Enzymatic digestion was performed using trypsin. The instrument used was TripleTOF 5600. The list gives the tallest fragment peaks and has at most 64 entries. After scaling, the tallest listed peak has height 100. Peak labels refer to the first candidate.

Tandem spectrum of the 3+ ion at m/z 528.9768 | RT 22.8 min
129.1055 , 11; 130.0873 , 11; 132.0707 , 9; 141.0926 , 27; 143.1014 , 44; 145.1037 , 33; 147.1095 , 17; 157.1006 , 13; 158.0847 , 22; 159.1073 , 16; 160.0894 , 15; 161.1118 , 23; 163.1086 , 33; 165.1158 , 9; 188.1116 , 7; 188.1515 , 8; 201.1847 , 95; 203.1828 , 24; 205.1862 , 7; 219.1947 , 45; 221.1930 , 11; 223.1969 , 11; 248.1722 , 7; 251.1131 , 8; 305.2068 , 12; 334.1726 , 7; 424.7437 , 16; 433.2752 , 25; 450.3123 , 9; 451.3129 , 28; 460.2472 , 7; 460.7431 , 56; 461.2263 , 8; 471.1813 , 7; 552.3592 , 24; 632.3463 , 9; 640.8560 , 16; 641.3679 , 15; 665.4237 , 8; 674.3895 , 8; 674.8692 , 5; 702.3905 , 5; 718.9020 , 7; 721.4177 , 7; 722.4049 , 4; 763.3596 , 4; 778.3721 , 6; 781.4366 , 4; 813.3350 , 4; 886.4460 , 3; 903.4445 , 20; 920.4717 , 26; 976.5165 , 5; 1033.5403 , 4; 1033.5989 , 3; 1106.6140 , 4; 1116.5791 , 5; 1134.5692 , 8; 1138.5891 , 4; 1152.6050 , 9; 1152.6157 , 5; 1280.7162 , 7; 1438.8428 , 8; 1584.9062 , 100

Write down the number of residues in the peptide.
Residue count: 8.

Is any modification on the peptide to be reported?
Yes. Modification(s): an iTRAQ 8-plex tag on the N-terminus and an iTRAQ 8-plex tag on K8.

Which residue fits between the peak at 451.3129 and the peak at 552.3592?
The peaks are 101.0463 apart, matching threonine (T) with residue mass 101.0477.

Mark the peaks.
  451.3129 y1 +K[iTRAQ8plex]
  552.3592 y2 +T
  433.2752 b1 +[iTRAQ8plex]-Q
  920.4717 b5
  460.7431 b5^2+
  1033.5403 b6 +I
  903.4445 b5-17
  1116.5791 b7-18
  1584.9062 parent

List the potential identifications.
[iTRAQ8plex]-QRESDITK[iTRAQ8plex] (90%)

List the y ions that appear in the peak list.
y1 and y2.

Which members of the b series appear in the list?
b1, b5 and b6.

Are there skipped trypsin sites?
1, namely after R2.

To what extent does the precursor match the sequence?
Against the calculated m/z of 528.9770, the error is -0.4 ppm.